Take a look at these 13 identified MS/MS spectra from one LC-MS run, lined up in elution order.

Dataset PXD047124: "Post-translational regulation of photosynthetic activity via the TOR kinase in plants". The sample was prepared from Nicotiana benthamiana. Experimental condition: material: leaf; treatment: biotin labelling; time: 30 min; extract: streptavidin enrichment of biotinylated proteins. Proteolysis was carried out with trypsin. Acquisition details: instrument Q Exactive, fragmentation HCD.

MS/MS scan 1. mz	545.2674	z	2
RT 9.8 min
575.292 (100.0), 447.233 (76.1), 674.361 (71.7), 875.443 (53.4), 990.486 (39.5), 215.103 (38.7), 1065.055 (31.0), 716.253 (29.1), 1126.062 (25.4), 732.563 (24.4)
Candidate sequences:
1. VDSNVQSQGR (confidence 90%)
Error: -0.7 ppm
Backbone bonds with an ion: 4 of 9
Peak assignments: y4 447.233, y5 575.292, y6 674.361, y8 875.443, b2 215.103

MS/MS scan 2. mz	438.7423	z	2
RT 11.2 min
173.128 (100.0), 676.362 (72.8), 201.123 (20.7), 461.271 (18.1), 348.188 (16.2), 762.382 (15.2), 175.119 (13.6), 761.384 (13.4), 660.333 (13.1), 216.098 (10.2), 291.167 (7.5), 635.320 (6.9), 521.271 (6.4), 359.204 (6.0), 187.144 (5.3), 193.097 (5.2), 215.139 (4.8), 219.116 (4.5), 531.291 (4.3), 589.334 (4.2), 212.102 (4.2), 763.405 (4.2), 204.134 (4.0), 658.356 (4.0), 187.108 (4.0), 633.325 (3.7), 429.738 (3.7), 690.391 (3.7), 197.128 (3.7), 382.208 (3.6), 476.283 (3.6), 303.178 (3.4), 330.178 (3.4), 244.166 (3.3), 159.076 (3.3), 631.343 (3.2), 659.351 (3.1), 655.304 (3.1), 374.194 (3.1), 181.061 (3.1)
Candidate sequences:
1. TVSQLGSGK (confidence 99%)
Error: -1.4 ppm
Backbone bonds with an ion: 6 of 8
Peak assignments: y2 204.134, y3 291.167, y4 348.188, y5 461.271, y6 589.334, y7 676.362, b2 201.123, y2-NH3 187.108, y4-H2O 330.178, y7-H2O 658.356, a2 173.128, precursor-H2O++ 429.738, int SQ 216.098

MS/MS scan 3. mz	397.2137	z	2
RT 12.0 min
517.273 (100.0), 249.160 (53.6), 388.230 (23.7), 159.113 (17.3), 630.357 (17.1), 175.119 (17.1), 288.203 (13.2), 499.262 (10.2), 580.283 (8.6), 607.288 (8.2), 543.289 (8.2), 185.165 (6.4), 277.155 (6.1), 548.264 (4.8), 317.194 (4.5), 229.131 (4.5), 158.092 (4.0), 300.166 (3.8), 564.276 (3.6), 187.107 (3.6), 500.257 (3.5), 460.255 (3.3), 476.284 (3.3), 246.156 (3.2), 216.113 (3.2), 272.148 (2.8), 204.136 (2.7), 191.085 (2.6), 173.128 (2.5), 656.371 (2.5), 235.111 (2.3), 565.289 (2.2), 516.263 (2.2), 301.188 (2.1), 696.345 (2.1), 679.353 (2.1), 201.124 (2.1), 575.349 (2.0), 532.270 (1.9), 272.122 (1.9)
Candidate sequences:
1. YIEAAAR (confidence 99%)
Error: -0.2 ppm
Backbone bonds with an ion: 6 of 6
Peak assignments: y1 175.119, y2 246.156, y3 317.194, y4 388.230, y5 517.273, y6 630.357, b2 277.155, y1-NH3 158.092, y2-NH3 229.131, y3-NH3 300.166, y5-H2O 499.262, a2 249.160, int EAA 272.122

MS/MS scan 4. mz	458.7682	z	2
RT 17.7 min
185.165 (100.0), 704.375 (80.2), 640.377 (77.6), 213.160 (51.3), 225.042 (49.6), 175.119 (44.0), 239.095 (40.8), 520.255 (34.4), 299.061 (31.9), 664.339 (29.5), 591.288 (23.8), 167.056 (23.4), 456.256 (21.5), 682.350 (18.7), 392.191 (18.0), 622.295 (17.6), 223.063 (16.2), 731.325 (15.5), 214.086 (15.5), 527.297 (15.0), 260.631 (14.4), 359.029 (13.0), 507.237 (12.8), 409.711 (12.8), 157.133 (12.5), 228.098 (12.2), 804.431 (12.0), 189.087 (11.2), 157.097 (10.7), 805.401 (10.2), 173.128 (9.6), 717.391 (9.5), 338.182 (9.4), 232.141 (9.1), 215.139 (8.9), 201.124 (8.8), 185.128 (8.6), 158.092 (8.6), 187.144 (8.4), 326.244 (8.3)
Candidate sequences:
1. IVLAPM(ox)TR (confidence 95%)
Error: +0.7 ppm
Backbone bonds with an ion: 4 of 7
Peak assignments: y1 175.119, y4 520.255, y4++ 260.631, y5 591.288, y6 704.375, b2 213.160, b3 326.244, y1-NH3 158.092, y4-CH4SO 456.256, y5-CH4SO 527.297, y6-CH4SO 640.377, a2 185.165

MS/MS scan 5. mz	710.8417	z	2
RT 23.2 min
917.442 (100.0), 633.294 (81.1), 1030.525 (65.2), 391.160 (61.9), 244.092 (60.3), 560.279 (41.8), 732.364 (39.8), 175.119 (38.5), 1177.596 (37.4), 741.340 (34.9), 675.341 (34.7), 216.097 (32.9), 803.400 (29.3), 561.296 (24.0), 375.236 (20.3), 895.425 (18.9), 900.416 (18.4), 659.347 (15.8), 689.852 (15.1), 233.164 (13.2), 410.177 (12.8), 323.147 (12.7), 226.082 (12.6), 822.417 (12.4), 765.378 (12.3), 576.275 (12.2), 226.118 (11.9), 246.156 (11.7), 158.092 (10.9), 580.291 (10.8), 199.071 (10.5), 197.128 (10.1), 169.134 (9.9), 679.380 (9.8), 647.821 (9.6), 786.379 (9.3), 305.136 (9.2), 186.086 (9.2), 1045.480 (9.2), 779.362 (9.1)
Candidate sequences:
1. NEFLNQNADSIR (confidence 99%)
Error: -3.8 ppm
Backbone bonds with an ion: 8 of 11
Peak assignments: y1 175.119, y3 375.236, y5 561.296, y6 675.341, y7 803.400, y8 917.442, y9 1030.525, y10 1177.596, b2 244.092, b3 391.160, y1-NH3 158.092, y7-NH3 786.379, y8-NH3 900.416, y10-H2O++ 580.291, b2-H2O 226.082, a2 216.097, int NA 186.086

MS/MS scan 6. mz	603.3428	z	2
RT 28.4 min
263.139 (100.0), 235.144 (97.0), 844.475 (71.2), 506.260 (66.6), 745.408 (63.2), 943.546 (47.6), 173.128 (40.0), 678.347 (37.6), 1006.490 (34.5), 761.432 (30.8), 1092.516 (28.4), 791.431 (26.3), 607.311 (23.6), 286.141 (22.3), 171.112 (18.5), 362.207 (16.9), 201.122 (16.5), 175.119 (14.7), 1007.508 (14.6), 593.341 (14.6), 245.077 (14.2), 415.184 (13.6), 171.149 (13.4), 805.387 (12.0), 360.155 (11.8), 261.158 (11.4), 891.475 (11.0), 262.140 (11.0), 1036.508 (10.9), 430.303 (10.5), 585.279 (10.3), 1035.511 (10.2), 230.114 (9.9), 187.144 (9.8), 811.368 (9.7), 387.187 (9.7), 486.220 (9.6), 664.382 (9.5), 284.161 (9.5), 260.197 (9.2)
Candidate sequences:
1. VYVVGEEGILK (confidence 99%)
Error: +0.6 ppm
Backbone bonds with an ion: 5 of 10
Peak assignments: y2 260.197, y4 430.303, y7 745.408, y8 844.475, y9 943.546, b2 263.139, b3 362.207, a2 235.144
Apparently also in the isolation window: LGDELATPFDK, 2+, precursor 603.31. Ions: b2 171.112, y2 262.140, b3 286.141, b4 415.184, y4 506.260, y5 607.311, y6 678.347, y7 791.431, y10 1092.516

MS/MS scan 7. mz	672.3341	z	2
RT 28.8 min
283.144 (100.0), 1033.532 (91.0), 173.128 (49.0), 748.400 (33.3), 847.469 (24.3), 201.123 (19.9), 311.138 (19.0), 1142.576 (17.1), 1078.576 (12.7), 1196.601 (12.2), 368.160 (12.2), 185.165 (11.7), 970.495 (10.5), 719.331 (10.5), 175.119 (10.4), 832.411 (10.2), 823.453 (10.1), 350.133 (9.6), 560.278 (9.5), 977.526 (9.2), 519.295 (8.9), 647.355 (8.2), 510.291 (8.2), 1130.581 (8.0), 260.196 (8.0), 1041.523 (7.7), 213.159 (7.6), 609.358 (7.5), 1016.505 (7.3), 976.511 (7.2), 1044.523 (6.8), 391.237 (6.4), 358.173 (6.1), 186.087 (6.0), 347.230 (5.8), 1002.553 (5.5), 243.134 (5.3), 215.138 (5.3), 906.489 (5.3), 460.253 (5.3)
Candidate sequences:
1. FYGEVTQQMLK (confidence 99%)
Error: -4.1 ppm
Backbone bonds with an ion: 9 of 10
Peak assignments: y2 260.196, y3 391.237, y4 519.295, y5 647.355, y6 748.400, y7 847.469, y8 976.511, y9 1033.532, y10 1196.601, b2 311.138, b3 368.160, y9-NH3 1016.505, a2 283.144, int YGE 350.133, int TQQ 358.173
Apparently also in the isolation window: TVTAM(ox)DVVYSLK, 2+, precursor 671.85. Ions: b2 201.123, y3 347.230, y4 510.291, y5 609.358, y7 823.453, y8 970.495, y9 1041.523, y10 1142.576

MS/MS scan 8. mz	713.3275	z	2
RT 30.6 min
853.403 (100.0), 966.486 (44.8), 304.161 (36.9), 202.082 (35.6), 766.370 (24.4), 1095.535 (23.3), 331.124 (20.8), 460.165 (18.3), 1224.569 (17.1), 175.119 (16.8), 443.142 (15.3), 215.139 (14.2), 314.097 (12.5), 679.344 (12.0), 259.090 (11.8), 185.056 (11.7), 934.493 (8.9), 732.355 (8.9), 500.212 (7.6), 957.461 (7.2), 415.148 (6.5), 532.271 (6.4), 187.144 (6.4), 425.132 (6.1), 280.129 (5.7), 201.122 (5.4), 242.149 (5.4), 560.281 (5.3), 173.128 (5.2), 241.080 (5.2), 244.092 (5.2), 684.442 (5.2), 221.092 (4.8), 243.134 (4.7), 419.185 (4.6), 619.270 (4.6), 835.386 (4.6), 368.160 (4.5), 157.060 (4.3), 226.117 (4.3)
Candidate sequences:
1. SNEEISSFLDER (confidence 99%)
Error: -1.1 ppm
Backbone bonds with an ion: 10 of 11
Peak assignments: y1 175.119, y2 304.161, y3 419.185, y4 532.271, y5 679.344, y6 766.370, y7 853.403, y8 966.486, y9 1095.535, y10 1224.569, b2 202.082, b3 331.124, b4 460.165, y7-H2O 835.386, b2-NH3 185.056, b3-NH3 314.097, b4-NH3 443.142, int IS-CO 173.128, int IS 201.122, int EI-CO 215.139, int EE-H2O 241.080, int EI 243.134, int NE 244.092, int EE 259.090

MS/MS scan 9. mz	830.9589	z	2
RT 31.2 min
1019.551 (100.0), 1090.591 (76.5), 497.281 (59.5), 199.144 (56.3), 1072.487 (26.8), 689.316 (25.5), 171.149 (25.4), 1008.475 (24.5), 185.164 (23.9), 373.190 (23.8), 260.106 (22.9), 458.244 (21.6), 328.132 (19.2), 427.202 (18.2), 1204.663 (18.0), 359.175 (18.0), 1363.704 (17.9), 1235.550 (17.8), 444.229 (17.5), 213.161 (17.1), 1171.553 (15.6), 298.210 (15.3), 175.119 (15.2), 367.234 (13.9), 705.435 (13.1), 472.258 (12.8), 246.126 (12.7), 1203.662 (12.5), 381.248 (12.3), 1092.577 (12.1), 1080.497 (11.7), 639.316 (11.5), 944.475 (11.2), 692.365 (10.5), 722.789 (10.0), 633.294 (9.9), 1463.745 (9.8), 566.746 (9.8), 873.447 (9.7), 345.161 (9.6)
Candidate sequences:
1. VVVC(cam)IAPTYAQQLAK (confidence 90%)
Error: +0.9 ppm
Backbone bonds with an ion: 5 of 14
Peak assignments: y9 1019.551, y10 1090.591, y11 1203.662, y12 1363.704, b2 199.144, b3 298.210, b4 458.244, a2 171.149, int C(cam)IA 345.161, int VVC(cam) 359.175, int VC(cam)I 373.190, int VC(cam)IA 444.229, int VVC(cam)I 472.258, y11 13C 1204.663

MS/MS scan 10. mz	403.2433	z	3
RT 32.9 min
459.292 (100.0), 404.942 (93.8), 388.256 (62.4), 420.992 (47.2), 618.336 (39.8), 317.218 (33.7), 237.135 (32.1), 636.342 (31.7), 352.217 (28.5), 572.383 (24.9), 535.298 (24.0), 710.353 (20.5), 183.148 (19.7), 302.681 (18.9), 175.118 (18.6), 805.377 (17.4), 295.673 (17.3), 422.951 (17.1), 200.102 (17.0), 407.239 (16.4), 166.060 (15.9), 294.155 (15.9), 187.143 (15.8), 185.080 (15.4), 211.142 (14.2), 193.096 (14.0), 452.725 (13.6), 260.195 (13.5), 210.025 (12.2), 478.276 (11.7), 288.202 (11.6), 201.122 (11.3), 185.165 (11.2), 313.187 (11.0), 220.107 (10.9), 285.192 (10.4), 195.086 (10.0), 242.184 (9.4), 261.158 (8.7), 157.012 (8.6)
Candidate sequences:
1. VHGLAGTLAAGLK (confidence 99%)
Error: -0.3 ppm
Backbone bonds with an ion: 10 of 12
Peak assignments: y2 260.195, y3 317.218, y4 388.256, y5 459.292, y6 572.383, b2 237.135, b3 294.155, b4 407.239, b5 478.276, b6 535.298, b7 636.342, y2-H2O 242.184, b7-H2O 618.336, int HG 195.086, int AAG 200.102, int LAAG 313.187

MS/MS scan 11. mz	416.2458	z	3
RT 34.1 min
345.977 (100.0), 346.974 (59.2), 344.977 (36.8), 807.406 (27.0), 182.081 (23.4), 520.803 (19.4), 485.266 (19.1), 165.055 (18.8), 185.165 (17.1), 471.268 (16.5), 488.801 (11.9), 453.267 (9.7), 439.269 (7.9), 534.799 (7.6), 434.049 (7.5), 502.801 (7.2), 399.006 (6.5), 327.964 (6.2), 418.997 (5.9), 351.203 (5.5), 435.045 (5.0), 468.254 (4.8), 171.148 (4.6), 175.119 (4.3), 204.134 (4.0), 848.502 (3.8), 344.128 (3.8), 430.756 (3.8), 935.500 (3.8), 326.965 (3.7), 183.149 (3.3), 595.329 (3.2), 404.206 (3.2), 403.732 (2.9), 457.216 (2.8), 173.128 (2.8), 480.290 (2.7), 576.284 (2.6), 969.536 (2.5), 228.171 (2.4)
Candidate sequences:
1. LVVKPDMLFGK (confidence 90%)
Error: +0.0 ppm
Backbone bonds with an ion: 5 of 10
Peak assignments: y2 204.134, y3 351.203, y5 595.329, y7 807.406, y7++ 404.206, y8 935.500, y8++ 468.254, a2 185.165

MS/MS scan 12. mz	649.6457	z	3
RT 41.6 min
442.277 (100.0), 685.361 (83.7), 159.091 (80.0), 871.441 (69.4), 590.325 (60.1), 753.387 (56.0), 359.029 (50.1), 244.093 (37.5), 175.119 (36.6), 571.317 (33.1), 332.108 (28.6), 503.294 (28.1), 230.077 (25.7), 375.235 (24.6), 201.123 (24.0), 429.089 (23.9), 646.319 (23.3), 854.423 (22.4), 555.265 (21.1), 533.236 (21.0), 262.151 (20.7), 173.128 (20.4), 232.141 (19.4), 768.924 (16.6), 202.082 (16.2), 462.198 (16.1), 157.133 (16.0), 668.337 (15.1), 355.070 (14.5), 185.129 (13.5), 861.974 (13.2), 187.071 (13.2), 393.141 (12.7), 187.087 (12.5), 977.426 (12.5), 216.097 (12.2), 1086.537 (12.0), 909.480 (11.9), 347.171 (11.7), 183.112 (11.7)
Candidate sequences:
1. ADGAFAISEDVWNEPLGR (confidence 99%)
Error: -0.9 ppm
Backbone bonds with an ion: 12 of 17
Peak assignments: y1 175.119, y2 232.141, y4 442.277, y5 571.317, y6 685.361, y7 871.441, b2 187.071, b3 244.093, b5 462.198, b6 533.236, b7 646.319, b10 977.426, y6-NH3 668.337, y7-NH3 854.423, a3 216.097, int AI-CO 157.133, int IS-CO 173.128, int IS-H2O 183.112, int AI 185.129, int IS 201.123, int SED 332.108, int GAFA 347.171, immonium W 159.091

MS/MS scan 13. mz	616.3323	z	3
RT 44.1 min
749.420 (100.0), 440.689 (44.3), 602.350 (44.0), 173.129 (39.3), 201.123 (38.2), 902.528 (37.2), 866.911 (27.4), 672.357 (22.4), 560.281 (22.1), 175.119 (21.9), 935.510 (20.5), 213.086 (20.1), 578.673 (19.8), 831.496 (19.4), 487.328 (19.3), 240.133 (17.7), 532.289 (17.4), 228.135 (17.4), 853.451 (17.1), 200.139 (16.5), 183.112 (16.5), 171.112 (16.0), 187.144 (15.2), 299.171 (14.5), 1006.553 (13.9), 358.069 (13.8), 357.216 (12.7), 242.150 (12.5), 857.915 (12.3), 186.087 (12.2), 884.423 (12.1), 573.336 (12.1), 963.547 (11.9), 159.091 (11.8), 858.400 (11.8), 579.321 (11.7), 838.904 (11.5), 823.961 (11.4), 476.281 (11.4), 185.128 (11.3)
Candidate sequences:
1. VTGVSIDPDTLFDIQVK (confidence 90%)
Error: +1.4 ppm
Backbone bonds with an ion: 7 of 16
Peak assignments: y4 487.328, y5 602.350, y6 749.420, y8 963.547, b2 201.123, b4 357.216, b7 672.357, b9 884.423, y10-H2O++ 579.321, b2-H2O 183.112, b3-H2O 240.133, a2 173.129, int QV-CO 200.139, int DP 213.086, int QV 228.135, int IQ 242.150